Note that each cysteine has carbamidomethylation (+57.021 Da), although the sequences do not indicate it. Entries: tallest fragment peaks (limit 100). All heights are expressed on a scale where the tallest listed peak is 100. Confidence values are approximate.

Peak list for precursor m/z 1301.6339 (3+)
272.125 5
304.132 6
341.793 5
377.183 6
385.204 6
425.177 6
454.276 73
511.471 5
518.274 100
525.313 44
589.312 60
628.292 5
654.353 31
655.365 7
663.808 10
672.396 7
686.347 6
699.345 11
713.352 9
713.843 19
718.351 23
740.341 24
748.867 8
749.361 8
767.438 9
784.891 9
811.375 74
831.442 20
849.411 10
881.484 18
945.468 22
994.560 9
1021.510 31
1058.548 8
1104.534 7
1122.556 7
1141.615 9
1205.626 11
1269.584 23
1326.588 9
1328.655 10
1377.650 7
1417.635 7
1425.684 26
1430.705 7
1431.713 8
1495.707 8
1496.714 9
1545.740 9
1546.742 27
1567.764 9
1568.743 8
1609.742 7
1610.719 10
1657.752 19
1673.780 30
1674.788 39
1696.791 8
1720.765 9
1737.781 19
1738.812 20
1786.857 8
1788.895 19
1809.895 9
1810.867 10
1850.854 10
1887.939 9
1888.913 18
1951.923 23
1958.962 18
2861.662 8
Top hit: CIISHEAPITM(+15.99)GVAAEIAATIQDECFLNLEAPVM(+15.99)R 0.99
Modified residues: oxidation on M11 and oxidation on M34; Monoisotopic mass: 3901.8723 Da; Precursor mass error: +2.0 ppm; Matched intensity: 76%; Bonds covered: 22 of 34; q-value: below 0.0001; Observed mass: 3901.880 Da; Order not fixed by the main ion series: C1-E6, P8-I9, D23-C25, P32-R35
Fragment matches: 518.274 (y4), 589.312 (y5), 718.351 (y6), 831.442 (y7), 945.468 (y8), 1058.548 (y9), 1205.626 (y10), 1609.742 (y13), 1737.781 (y14), 1850.854 (y15), 1546.742 (y28++), 740.341 (b6), 811.375 (b7), 1021.510 (b9), 1122.556 (b10), 1269.584 (b11), 663.808 (b12++), 1425.684 (b13), 713.352 (b13++), 1496.714 (b14), 748.867 (b14++), 1567.764 (b15), 1696.791 (b16), 1809.895 (b17), 1951.923 (b19), 454.276 (y4-CH4SO), 525.313 (y5-CH4SO), 654.353 (y6-CH4SO), 767.438 (y7-CH4SO), 881.484 (y8-CH4SO), 994.560 (y9-CH4SO), 1430.705 (y12-CH4SO), 1673.780 (y14-CH4SO), 1720.765 (y14-NH3), 1958.962 (y17-CH4SO), 1104.534 (b10-H2O), 272.125 (internal AAE), 304.132 (internal M(+15.99)GV), 385.204 (internal AAEI), 425.177 (internal SHEA), 1431.713 (y12-CH4SO M+1), 1674.788 (y14-CH4SO M+1)

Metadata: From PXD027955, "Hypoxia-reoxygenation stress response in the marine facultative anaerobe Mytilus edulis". The sample comes from Mytilus edulis. Recorded for this sample: material: digestive gland mitochondria; extract: phosphoprotein enrichment; treatment: hypoxia-reoxygenation (10 min anoxia, 15 min reoxygenation). Digestion: trypsin. Data acquired on Q Exactive.